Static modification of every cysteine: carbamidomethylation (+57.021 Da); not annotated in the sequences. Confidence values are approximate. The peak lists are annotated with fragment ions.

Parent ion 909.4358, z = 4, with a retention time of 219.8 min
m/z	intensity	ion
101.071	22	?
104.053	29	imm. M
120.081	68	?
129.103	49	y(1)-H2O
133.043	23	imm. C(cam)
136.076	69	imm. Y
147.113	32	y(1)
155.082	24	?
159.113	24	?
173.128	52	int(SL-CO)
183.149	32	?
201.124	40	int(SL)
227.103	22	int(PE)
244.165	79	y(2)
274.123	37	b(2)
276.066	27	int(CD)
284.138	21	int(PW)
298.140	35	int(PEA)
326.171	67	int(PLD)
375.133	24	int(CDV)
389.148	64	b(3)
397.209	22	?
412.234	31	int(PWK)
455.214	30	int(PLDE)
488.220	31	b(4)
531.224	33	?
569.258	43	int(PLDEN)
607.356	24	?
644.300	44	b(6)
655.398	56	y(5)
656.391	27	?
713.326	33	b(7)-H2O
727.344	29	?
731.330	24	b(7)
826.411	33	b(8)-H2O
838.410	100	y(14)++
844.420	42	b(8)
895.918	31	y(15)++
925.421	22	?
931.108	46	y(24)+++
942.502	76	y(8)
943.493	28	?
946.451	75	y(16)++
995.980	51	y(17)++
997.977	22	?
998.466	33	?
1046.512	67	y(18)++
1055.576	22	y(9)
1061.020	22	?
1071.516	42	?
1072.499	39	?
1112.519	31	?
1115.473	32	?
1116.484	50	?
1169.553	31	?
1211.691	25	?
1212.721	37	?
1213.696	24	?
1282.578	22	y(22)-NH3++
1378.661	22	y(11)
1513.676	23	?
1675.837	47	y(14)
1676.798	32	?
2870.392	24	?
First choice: ICDVGVSLPLDENMTVTDPEACYIGTEPWKPK [0.99]
Formula: C159H248N38O53S3; Theoretical neutral mass: 3633.7041 Da; Intensity explained: 66%; Cleavages seen: 17 of 31; Organism: Homo sapiens; Order taken from the database: I1-C2, G5-V6, P9-M14, P19-A21, C22-Y23, G25-E27, P28-K30

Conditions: Sample organism: Homo sapiens. Sample details: material: cell line; strain: TOV112DR. Protein digestion was performed with trypsin. The data were collected using HCD fragmentation.